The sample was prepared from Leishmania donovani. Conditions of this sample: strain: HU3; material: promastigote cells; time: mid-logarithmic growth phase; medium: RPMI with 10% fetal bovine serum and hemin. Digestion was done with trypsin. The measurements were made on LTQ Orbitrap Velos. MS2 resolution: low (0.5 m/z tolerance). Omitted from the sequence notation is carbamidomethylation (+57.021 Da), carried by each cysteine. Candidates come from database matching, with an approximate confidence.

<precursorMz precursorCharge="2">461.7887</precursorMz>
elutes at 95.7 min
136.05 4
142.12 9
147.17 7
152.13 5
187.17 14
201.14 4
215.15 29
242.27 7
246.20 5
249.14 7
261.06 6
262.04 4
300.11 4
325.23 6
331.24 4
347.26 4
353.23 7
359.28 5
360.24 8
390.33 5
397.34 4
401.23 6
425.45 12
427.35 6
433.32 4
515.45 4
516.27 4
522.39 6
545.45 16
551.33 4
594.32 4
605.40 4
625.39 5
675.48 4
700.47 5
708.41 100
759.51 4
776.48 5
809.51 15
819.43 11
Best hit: LTYSVLVK
Match probability: 0.99
Other contenders: nothing close
Modified residues: none; Chemical formula: C44H75N9O12; Calculated monoisotopic mass: 921.5535 Da; Precursor mass error: +10.1 ppm; Intensity explained: 57%; Backbone bonds with an ion: 6 of 7; Order not shown by the fragments: S4-V5
Annotated peaks: 136.05 Y immonium, 147.17 y1, 187.17 a2, 215.15 b2, 246.20 y2, 359.28 y3, 360.24 b3-H2O, 545.45 y5, 708.41 y6, 776.48 b7, 809.51 y7